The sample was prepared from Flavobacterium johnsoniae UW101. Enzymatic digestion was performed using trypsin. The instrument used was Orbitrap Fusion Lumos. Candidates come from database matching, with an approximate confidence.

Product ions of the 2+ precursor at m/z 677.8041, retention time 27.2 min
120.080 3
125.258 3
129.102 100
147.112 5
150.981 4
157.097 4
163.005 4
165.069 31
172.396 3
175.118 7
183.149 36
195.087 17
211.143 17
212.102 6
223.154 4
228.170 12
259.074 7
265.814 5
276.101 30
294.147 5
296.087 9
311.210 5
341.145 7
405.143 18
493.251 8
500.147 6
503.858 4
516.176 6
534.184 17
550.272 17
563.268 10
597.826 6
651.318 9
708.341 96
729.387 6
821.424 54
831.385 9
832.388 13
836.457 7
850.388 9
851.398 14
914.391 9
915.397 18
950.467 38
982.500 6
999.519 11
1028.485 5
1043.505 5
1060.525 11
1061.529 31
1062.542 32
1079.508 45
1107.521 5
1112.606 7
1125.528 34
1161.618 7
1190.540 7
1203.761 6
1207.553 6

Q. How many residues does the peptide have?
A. Its length is 13 residues.

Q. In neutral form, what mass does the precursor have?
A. Evaluating 2 × (m/z − 1.00728) gives 1353.594 Da.

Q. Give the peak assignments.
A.
m/z 120.080: immonium F
m/z 175.118: y1
m/z 212.102: b2-CH4SO
m/z 259.074: b2-NH3
m/z 276.101: b2
m/z 341.145: b3-CH4SO
m/z 405.143: b3
m/z 493.251: y5
m/z 516.176: b4-H2O
m/z 534.184: b4
m/z 550.272: y6
m/z 651.318: y7
m/z 708.341: y8
m/z 821.424: y9
m/z 950.467: y10
m/z 1079.508: y11
m/z 1190.540: y12-NH3

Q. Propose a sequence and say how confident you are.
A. M[+15.9949]QEEIGTGGGGFR (confidence 0.99)

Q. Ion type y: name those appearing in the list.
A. y1, y5, y6, y7, y8, y9, y10 and y11.

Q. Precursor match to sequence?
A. A theoretical m/z of 677.8064 puts the error at -3.4 ppm.

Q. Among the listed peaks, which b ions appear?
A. b2, b3 and b4.